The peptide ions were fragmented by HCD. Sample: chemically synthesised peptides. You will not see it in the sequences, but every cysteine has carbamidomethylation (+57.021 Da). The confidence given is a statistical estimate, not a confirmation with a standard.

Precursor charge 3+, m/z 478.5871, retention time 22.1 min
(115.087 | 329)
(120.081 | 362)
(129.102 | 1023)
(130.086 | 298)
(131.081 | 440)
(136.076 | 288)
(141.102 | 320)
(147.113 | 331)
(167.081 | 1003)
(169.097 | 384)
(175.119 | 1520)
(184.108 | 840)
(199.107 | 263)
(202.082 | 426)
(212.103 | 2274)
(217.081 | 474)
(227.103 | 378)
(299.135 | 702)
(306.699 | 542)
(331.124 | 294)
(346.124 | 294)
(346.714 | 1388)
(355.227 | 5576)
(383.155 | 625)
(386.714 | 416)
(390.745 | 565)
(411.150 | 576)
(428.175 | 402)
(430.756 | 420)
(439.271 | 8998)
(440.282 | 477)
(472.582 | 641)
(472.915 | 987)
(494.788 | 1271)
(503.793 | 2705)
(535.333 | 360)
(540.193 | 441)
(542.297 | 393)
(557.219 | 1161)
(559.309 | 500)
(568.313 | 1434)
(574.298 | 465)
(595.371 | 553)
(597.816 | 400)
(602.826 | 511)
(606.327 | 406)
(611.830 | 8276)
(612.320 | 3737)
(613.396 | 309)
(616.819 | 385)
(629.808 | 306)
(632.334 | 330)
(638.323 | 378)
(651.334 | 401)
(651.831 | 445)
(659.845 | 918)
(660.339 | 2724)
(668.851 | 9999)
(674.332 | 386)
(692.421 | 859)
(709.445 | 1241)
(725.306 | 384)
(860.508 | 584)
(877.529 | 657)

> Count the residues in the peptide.
Peptide length = 13 residues.

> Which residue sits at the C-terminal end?
It is arginine (R).

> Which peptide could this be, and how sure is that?
PNSEEPAPPALRR (99%)

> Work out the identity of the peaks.
668.851 y12^2; 439.271 y8^2; 611.830 y11^2; 355.227 y6^2; 660.339 y12-17^2; 503.793 y9^2; 212.103 b2; 175.119 y1; 568.313 y10^2; 346.714 y6-17^2; 494.788 y9-18^2; 709.445 y6; 557.219 b5; 472.915 prec-17^3; 659.845 y12-18^2; 692.421 y6-17; 184.108 a2; 299.135 b3; 877.529 y8; 472.582 prec-18^3; 860.508 y8-17; 411.150 b4-17; 390.745 y7^2; 595.371 y5-17; 306.699 y5^2; 602.826 y11-18^2; 559.309 y10-18^2; 217.081 int. SE; 540.193 b5-17; 202.082 int. NS; 430.756 y8-17^2; 428.175 b4; 725.306 b7; 169.097 int. PA; 227.103 int. EP; 535.333 int. PPALR; 141.102 int. PA-28; 331.124 int. NSE; 346.124 int. SEE; 199.107 int. EP-28